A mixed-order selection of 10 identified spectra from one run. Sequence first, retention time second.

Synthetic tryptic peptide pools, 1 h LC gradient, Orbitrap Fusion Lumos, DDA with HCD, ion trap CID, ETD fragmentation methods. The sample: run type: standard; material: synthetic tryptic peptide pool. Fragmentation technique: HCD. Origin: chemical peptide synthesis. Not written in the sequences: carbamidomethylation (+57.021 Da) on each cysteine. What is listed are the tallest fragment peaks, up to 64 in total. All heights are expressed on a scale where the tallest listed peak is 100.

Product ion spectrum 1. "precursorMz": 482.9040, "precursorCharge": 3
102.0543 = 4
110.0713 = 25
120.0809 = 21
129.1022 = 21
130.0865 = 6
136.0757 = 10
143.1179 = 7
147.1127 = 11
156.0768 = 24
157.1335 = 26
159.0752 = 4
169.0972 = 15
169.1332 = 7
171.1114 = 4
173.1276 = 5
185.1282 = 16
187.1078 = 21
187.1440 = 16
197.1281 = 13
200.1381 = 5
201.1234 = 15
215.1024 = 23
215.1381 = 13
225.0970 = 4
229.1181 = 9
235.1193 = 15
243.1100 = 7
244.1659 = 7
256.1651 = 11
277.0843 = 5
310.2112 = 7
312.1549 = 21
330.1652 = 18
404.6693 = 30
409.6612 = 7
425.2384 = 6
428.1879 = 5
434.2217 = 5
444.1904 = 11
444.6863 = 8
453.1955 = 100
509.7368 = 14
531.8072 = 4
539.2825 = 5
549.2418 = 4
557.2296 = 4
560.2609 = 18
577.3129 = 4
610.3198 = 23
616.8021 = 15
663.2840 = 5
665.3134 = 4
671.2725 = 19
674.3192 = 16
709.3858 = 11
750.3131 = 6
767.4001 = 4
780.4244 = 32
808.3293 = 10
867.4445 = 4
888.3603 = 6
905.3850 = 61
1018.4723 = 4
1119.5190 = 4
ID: VDITLPHNEANSH
Chance of being right: 0.99
Fragment ions:
- 102.05: imm(E)
- 110.07: imm(H)
- 156.08: y1+
- 187.11: a2+
- 187.14: int. IT-CO
- 197.13: int. IT-H2O
- 201.12: int. DI-CO
- 215.10: b2+
- 215.14: int. IT
- 225.10: y2-H2O+
- 229.12: int. DI
- 235.12: int. PH
- 243.11: y2+
- 312.15: int. DIT-H2O
- 330.17: int. DIT
- 404.67: y7++
- 428.19: y4+
- 444.19: y8-H2O++
- 444.69: y8-NH3++
- 453.20: y8++
- 509.74: y9++
- 549.24: int. PHNEA
- 557.23: y5+
- 560.26: y10++
- 616.80: y11++
- 663.28: int. PHNEAN
- 665.31: y12-H2O++
- 671.27: y6+
- 674.32: y12++
- 808.33: y7+
- 888.36: y8-NH3+
- 905.39: y8+
- 1018.47: y9+
- 1119.52: y10+
Elution time: 26.8 minutes

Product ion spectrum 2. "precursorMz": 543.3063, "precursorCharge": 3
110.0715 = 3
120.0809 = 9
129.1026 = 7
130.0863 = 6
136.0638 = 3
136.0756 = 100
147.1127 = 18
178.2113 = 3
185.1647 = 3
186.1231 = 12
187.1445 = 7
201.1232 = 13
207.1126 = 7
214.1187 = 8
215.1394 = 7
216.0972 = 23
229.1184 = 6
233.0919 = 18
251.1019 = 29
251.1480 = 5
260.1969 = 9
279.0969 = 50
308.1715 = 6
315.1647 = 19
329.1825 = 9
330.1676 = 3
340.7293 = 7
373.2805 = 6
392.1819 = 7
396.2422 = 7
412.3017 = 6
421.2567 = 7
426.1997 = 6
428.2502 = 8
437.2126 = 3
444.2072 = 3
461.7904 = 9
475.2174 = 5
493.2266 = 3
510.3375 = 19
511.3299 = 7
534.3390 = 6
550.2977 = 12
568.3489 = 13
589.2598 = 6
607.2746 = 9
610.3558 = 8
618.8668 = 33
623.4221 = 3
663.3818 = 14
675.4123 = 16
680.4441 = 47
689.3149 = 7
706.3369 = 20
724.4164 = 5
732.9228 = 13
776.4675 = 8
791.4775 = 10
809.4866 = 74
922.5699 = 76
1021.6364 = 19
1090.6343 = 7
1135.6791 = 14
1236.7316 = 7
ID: YDITNVLEGIHLIK
Chance of being right: 0.99
Fragment ions:
- 110.07: imm(H)
- 129.10: y1-H2O+
- 130.09: y1-NH3+
- 136.08: imm(Y)
- 147.11: y1+
- 186.12: int. NV-CO
- 187.14: y3++
- 201.12: int. DI-CO
- 214.12: int. NV
- 215.14: int. IT
- 216.10: int. TN
- 229.12: int. DI
- 251.10: a2+
- 251.15: int. IH
- 260.20: y2+
- 279.10: b2+
- 308.17: int. GIH
- 315.16: int. TNV
- 329.18: int. ITN
- 330.17: int. DIT
- 340.73: y6++
- 373.28: y3+
- 392.18: b3+
- 396.24: y7-H2O++
- 421.26: int. GIHL
- 428.25: int. ITNV
- 437.21: int. EGIH
- 444.21: int. DITN
- 461.79: y8++
- 475.22: b4-H2O+
- 493.23: b4+
- 510.34: y4+
- 511.33: y9++
- 568.35: y10++
- 589.26: b5-H2O+
- 607.27: b5+
- 610.36: y11-NH3++
- 618.87: y11++
- 623.42: y5+
- 675.41: y12++
- 680.44: y6+
- 689.31: b6-NH3+
- 706.34: b6+
- 724.42: y13-NH3++
- 732.92: y13++
- 791.48: y7-H2O+
- 809.49: y7+
- 922.57: y8+
- 1021.64: y9+
- 1135.68: y10+
- 1236.73: y11+
Elution time: 53.4 minutes

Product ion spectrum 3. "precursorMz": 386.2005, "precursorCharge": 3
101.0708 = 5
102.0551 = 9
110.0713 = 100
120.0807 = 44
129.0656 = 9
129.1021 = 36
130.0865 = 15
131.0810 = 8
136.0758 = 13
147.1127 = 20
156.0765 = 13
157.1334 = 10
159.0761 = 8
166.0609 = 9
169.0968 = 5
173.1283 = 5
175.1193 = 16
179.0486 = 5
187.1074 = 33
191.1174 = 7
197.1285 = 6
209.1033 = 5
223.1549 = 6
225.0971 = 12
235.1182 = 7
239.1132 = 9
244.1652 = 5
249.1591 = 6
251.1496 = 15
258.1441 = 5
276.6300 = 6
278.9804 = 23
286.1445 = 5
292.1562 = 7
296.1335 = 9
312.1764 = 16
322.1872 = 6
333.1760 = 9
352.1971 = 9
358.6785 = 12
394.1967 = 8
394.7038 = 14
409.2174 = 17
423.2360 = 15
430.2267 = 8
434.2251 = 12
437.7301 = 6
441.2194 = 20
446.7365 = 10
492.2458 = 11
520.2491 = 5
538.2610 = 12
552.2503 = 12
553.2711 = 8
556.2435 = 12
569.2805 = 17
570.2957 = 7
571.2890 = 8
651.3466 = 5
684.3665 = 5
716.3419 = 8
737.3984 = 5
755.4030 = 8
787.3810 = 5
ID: QQLAFQEHR
Chance of being right: 0.99
Fragment ions:
- 101.07: a1+
- 102.06: imm(E)
- 110.07: imm(H)
- 120.08: imm(F)
- 175.12: y1+
- 239.11: b2-H2O+
- 276.63: y4-NH3++
- 312.18: y2+
- 352.20: b3-H2O+
- 358.68: y5++
- 394.20: y6++
- 423.24: b4-H2O+
- 441.22: y3+
- 552.25: y4-NH3+
- 569.28: y4+
- 570.30: b5-H2O+
- 571.29: b5-NH3+
- 716.34: y5+
- 787.38: y6+
Elution time: 19.7 minutes

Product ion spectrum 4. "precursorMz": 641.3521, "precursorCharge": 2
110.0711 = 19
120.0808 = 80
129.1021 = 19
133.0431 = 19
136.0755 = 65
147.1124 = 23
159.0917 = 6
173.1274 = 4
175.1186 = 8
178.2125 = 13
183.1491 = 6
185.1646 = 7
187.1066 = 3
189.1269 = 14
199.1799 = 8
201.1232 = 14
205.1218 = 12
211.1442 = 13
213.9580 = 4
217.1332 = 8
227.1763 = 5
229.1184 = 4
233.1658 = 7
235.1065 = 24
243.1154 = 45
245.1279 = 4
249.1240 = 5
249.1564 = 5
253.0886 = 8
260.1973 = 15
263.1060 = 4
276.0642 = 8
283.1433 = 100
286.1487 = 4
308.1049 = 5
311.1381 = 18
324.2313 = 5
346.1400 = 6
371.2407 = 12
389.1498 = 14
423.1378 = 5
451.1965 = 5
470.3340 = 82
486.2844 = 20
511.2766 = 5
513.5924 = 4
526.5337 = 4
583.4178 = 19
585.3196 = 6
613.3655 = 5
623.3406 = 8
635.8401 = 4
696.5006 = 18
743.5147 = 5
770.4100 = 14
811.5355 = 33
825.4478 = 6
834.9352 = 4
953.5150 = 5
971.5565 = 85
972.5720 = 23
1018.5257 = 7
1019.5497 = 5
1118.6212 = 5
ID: YFCDLLPLLK
Chance of being right: 0.98
Fragment ions:
- 120.08: imm(F)
- 129.10: y1-H2O+
- 133.04: imm(C(cam))
- 136.08: imm(Y)
- 147.11: y1+
- 183.15: int. LP-CO
- 199.18: int. LL-CO
- 201.12: int. DL-CO
- 211.14: int. LP
- 227.18: int. LL
- 229.12: int. DL
- 260.20: y2+
- 276.06: int. CD
- 283.14: a2+
- 308.10: int. FC
- 311.14: b2+
- 324.23: int. LLP
- 389.15: int. CDL
- 423.14: int. FCD
- 470.33: y4+
- 486.28: y8++
- 583.42: y5+
- 696.50: y6+
- 811.54: y7+
- 971.56: y8+
- 972.57: y8+ isotope
- 1118.62: y9+
Elution time: 54.4 minutes

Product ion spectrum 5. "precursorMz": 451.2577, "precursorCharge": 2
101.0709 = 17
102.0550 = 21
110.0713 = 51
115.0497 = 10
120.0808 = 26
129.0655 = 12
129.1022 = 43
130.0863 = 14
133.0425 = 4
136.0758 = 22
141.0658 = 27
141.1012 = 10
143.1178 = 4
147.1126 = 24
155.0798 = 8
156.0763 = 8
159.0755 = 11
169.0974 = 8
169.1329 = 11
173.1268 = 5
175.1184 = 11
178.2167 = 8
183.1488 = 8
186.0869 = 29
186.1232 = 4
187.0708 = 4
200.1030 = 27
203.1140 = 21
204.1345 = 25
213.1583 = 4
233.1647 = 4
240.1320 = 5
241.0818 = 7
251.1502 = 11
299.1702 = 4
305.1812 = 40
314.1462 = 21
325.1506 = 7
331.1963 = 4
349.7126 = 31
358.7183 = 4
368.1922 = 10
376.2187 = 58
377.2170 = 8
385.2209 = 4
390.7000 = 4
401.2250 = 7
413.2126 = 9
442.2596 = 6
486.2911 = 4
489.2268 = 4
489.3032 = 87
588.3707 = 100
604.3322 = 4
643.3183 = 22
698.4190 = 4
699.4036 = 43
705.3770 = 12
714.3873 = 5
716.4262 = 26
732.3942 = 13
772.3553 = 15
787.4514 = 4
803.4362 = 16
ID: GGAQVLATGK
Chance of being right: 0.99
Fragment ions:
- 101.07: imm(Q)
- 115.05: b2+
- 129.07: int. GA
- 129.10: y1-H2O+
- 130.09: y1-NH3+
- 141.07: int. TG-H2O
- 147.11: y1+
- 159.08: int. TG
- 186.09: b3+
- 186.12: y2-H2O+
- 200.10: int. AQ
- 204.13: y2+
- 213.16: int. VL
- 299.17: int. AQV
- 305.18: y3+
- 314.15: b4+
- 349.71: y7-H2O++
- 358.72: y7++
- 376.22: y4+
- 377.22: y4+ isotope
- 385.22: a5+
- 413.21: b5+
- 489.30: y5+
- 588.37: y6+
- 698.42: y7-H2O+
- 699.40: y7-NH3+
- 716.43: y7+
Elution time: 17.8 minutes

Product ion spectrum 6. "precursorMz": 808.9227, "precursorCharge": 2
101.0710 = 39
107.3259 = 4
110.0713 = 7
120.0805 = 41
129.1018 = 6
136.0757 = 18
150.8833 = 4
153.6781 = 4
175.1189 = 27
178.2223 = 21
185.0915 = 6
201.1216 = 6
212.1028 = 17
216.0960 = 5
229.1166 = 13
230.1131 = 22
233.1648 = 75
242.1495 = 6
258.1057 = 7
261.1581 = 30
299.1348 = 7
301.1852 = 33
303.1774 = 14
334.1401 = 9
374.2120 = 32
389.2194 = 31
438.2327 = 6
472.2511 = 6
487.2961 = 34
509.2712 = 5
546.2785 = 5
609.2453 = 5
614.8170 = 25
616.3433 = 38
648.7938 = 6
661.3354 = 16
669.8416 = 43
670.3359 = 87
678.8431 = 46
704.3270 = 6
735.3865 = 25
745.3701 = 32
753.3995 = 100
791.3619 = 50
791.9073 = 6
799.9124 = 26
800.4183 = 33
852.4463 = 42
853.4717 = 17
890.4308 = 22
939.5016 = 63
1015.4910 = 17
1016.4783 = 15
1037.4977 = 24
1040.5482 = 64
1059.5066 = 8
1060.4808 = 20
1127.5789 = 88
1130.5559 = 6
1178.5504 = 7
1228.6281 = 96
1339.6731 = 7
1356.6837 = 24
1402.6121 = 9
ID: FLQTSTSVHELAQR
Chance of being right: 0.99
Fragment ions:
- 101.07: imm(Q)
- 110.07: imm(H)
- 120.08: imm(F)
- 175.12: y1+
- 212.10: int. QT-H2O
- 230.11: int. QT
- 233.16: a2+
- 242.15: int. LQ
- 261.16: b2+
- 303.18: y2+
- 374.21: y3+
- 389.22: b3+
- 472.25: b4-H2O+
- 487.30: y4+
- 614.82: y11++
- 616.34: y5+
- 669.84: y12-H2O++
- 670.34: y12-NH3++
- 678.84: y12++
- 735.39: y13++
- 753.40: y6+
- 799.91: precursor-H2O++
- 800.42: precursor-NH3++
- 939.50: y8+
- 1040.55: y9+
- 1127.58: y10+
- 1130.56: b10+
- 1228.63: y11+
- 1339.67: y12-NH3+
- 1356.68: y12+
Elution time: 27.3 minutes

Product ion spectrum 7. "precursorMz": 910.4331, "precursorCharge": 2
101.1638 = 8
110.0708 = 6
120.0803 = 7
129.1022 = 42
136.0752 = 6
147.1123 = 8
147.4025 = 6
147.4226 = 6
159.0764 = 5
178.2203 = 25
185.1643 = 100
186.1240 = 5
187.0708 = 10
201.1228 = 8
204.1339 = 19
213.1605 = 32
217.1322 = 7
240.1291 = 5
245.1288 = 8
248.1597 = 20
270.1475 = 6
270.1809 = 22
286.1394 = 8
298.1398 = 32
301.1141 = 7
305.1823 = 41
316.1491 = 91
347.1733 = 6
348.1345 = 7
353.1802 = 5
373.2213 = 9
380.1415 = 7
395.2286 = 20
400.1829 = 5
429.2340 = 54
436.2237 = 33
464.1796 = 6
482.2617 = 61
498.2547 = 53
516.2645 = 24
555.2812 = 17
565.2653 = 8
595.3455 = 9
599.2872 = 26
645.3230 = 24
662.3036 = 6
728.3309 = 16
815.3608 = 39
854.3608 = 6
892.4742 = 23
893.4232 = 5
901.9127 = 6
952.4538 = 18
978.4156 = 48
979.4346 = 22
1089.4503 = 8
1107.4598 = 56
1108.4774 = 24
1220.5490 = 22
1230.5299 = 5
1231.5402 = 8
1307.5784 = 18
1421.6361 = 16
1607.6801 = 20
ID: IVGENSLEYSEYMTGK
Chance of being right: 0.90
Fragment ions:
- 129.10: y1-H2O+
- 136.08: imm(Y)
- 147.11: y1+
- 159.08: int. TG
- 185.16: a2+
- 186.12: y2-H2O+
- 187.07: int. GE
- 201.12: int. SL
- 204.13: y2+
- 213.16: b2+
- 270.18: b3+
- 286.14: int. VGE
- 301.11: int. GEN
- 305.18: y3+
- 380.14: int. EYS
- 400.18: int. VGEN
- 436.22: y4+
- 599.29: y5+
- 728.33: y6+
- 815.36: y7+
- 901.91: precursor-NH3++
- 978.42: y8+
- 979.43: y8+ isotope
- 1089.45: y9-H2O+
- 1107.46: y9+
- 1108.48: y9+ isotope
- 1220.55: y10+
- 1307.58: y11+
- 1421.64: y12+
- 1607.68: y14+
Elution time: 35.9 minutes

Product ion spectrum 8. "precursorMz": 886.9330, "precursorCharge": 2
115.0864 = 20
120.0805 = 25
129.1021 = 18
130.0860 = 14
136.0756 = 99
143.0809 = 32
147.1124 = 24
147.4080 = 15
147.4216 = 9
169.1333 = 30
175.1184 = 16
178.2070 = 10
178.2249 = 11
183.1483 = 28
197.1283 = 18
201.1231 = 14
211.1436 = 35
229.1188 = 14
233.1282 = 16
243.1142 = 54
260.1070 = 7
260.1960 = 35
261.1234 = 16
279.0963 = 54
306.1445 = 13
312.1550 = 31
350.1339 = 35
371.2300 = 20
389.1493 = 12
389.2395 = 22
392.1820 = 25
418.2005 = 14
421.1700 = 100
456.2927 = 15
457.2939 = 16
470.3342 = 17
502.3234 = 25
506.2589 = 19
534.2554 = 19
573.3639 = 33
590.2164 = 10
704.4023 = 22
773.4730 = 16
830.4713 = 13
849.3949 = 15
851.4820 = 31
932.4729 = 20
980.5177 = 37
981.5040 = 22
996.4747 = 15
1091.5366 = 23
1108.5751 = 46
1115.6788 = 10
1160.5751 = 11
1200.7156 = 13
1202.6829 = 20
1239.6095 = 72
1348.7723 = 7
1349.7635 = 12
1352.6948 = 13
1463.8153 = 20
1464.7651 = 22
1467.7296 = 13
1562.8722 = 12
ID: AAYDIMQEFMALELK
Chance of being right: 0.99
Fragment ions:
- 115.09: a2+
- 120.08: imm(F)
- 129.10: y1-H2O+
- 130.09: y1-NH3+
- 136.08: imm(Y)
- 143.08: b2+
- 147.11: y1+
- 201.12: int. DI-CO
- 229.12: int. DI
- 260.11: int. MQ
- 260.20: y2+
- 279.10: int. YD
- 306.14: b3+
- 350.13: int. AYD
- 371.23: y3-H2O+
- 389.15: int. MQE
- 389.24: y3+
- 392.18: int. YDI
- 421.17: b4+
- 502.32: y4+
- 506.26: a5+
- 534.26: b5+
- 573.36: y5+
- 704.40: y6+
- 851.48: y7+
- 980.52: y8+
- 1091.54: y9-NH3+
- 1108.58: y9+
- 1239.61: y10+
- 1352.69: y11+
- 1467.73: y12+
Elution time: 59.6 minutes

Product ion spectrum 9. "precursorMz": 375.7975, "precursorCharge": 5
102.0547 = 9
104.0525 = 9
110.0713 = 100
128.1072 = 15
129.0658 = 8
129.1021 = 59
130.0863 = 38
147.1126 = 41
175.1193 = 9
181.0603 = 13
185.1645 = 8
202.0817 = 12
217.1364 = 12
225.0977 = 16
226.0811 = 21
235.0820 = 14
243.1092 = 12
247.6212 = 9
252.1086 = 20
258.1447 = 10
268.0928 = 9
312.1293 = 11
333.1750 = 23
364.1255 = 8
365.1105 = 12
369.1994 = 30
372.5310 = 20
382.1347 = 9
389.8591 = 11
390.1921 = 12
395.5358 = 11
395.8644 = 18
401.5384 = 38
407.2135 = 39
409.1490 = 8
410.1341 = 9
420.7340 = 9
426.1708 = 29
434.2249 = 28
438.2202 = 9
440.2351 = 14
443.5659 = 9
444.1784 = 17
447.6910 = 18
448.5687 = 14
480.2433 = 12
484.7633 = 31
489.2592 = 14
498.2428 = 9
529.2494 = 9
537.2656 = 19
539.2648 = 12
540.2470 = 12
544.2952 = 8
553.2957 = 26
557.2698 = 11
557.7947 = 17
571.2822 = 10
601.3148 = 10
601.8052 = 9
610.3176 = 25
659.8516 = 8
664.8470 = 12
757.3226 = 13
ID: QNSNLVNHQRIHTGEK
Chance of being right: 0.99
Fragment ions:
- 102.05: imm(E)
- 110.07: imm(H)
- 129.10: y1-H2O+
- 130.09: y1-NH3+
- 147.11: y1+
- 202.08: int. NS
- 225.10: b2-H2O+
- 226.08: b2-NH3+
- 243.11: b2+
- 252.11: int. NH
- 258.14: y2-H2O+
- 312.13: b3-H2O+
- 333.18: y3+
- 369.20: y9+++
- 407.21: y10+++
- 420.73: y7++
- 426.17: b4-H2O+
- 434.22: y4+
- 440.24: y11+++
- 444.18: b4+
- 484.76: y8++
- 539.26: b5-H2O+
- 540.25: b5-NH3+
- 544.30: y9-H2O++
- 553.30: y9++
- 557.27: b5+
- 571.28: y5+
- 601.31: y10-H2O++
- 601.81: y10-NH3++
- 610.32: y10++
- 659.85: y11++
Elution time: 11.8 minutes

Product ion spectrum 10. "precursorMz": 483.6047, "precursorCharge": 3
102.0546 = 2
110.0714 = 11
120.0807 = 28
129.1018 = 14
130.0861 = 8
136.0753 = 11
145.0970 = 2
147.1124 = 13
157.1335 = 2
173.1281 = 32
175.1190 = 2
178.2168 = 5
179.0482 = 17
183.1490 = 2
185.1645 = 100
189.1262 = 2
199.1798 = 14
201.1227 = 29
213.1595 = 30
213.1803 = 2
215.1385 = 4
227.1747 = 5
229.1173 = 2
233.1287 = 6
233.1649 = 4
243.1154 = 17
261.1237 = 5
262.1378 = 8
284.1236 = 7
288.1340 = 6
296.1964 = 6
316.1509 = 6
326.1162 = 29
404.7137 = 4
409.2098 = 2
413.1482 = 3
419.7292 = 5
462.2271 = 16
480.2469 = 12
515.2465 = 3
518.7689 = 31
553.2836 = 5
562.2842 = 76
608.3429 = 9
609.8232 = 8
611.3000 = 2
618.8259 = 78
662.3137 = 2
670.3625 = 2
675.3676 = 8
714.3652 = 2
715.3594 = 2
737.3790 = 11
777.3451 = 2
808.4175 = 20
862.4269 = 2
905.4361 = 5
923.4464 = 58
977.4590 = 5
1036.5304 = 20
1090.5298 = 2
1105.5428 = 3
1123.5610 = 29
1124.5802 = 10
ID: VIISIDAEKAFDK
Chance of being right: 0.99
Fragment ions:
- 102.05: imm(E)
- 120.08: imm(F)
- 129.10: y1-H2O+
- 130.09: y1-NH3+
- 147.11: y1+
- 173.13: int. IS-CO
- 185.16: a2+
- 199.18: int. II-CO
- 201.12: int. IS
- 213.16: b2+
- 227.17: int. II
- 229.12: int. ID
- 262.14: y2+
- 316.15: int. SID
- 404.71: y7++
- 409.21: y3+
- 462.23: y8++
- 480.25: y4+
- 518.77: y9++
- 553.28: y10-H2O++
- 562.28: y10++
- 608.34: y5+
- 609.82: y11-H2O++
- 618.83: y11++
- 675.37: y12++
- 737.38: y6+
- 808.42: y7+
- 905.44: y8-H2O+
- 923.45: y8+
- 1036.53: y9+
- 1105.54: y10-H2O+
- 1123.56: y10+
- 1124.58: y10+ isotope
Elution time: 37.2 minutes